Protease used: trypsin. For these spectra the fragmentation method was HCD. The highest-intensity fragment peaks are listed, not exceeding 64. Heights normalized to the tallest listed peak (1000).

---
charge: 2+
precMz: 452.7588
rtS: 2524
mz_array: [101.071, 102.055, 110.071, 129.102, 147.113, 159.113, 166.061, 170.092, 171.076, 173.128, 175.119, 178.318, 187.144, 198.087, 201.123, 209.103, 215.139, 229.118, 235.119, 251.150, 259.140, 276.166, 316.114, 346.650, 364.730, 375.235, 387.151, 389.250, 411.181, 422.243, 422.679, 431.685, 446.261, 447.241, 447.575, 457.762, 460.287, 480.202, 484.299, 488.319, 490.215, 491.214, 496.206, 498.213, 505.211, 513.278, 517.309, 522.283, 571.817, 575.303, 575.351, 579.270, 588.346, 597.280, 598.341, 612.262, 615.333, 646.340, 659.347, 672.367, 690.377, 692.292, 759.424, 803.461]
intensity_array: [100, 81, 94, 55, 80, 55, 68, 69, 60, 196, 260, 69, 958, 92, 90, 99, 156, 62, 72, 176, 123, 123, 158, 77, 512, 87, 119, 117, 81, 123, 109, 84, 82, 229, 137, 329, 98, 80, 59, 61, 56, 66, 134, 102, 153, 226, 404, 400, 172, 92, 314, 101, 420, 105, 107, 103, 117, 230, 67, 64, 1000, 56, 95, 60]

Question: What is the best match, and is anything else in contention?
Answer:
1. TLDSLVTR (prob. 0.99)

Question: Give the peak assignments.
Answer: 690.377 -> y6, 187.144 -> a2, 575.351 -> y5, 175.119 -> y1, 215.139 -> b2, 276.166 -> y2, 259.140 -> y2-NH3, 375.235 -> y3, 672.367 -> y6-H2O, 488.319 -> y4, 803.461 -> y7

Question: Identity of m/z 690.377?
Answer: m/z 690.377 = y6; the last 6 residues (DSLVTR), charge 1+.

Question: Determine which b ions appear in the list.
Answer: b2.

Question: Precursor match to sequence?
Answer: The calculated m/z comes out at 452.7585, for an error of +0.6 ppm.